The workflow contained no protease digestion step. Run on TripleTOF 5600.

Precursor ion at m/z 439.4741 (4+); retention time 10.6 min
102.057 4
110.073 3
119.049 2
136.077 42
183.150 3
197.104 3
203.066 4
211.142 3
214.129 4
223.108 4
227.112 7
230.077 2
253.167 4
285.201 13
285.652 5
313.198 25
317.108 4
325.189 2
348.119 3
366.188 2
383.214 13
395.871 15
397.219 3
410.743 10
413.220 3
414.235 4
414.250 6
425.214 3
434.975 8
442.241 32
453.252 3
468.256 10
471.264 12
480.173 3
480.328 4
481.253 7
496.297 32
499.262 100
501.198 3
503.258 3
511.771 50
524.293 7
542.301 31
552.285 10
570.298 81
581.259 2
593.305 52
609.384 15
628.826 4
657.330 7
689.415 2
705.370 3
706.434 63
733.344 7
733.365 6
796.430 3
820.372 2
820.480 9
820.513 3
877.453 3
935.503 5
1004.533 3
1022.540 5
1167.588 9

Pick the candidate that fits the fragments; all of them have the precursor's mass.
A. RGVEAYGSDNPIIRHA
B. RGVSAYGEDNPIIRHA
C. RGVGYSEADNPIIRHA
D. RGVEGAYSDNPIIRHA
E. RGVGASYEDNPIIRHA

Choice D (RGVEGAYSDNPIIRHA). b and y ion matches: 16 for A, 12 for B, 11 for C, 22 for D and 11 for E.

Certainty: 0.99
Ions assigned: 227.112 is y2 +HA; 383.214 is y3 +R; 496.297 is y4 +I; 609.384 is y5 +I; 706.434 is y6 +P; 820.480 is y7 +N; 410.743 is y7(2+); 935.503 is y8 +D; 468.256 is y8(2+); 1022.540 is y9 +S; 511.771 is y9(2+); 593.305 is y10(2+) +Y; 395.871 is y10(3+); 628.826 is y11(2+) +A; 657.330 is y12(2+) +G; 214.129 is b2 +RG; 313.198 is b3 +V; 442.241 is b4 +E; 499.262 is b5 +G; 570.298 is b6 +A; 285.652 is b6(2+); 733.365 is b7 +Y; 366.188 is y3-NH3; 689.415 is y6-NH3; 1004.533 is y9-H2O; 503.258 is y9-NH3(2+); 1167.588 is y10-H2O; 197.104 is b2-NH3; 425.214 is b4-NH3; 481.253 is b5-H2O; 552.285 is b6-H2O; 285.201 is a3; 471.264 is a5; 542.301 is a6; 705.370 is a7; 434.975 is prec-H2O(4+); 183.150 is int(PI-CO); 203.066 is int(SD); 211.142 is int(PI); 230.077 is int(DN); 317.108 is int(SDN); 325.189 is int(NPI); 480.173 is int(YSDN); 480.328 is int(PIIR); 110.073 is Imm-H; 136.077 is Imm-Y